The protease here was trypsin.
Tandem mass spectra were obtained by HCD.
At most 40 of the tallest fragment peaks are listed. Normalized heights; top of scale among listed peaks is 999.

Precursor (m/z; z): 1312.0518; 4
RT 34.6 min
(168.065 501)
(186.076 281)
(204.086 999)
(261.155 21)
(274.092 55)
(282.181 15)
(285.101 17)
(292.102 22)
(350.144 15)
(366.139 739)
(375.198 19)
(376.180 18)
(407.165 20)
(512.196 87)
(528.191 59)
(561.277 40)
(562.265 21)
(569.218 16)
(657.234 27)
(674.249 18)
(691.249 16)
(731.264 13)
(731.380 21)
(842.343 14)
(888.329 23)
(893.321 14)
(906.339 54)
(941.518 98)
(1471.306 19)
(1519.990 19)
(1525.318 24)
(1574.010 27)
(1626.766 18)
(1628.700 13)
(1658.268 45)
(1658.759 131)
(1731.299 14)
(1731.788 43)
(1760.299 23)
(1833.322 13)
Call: no reliable match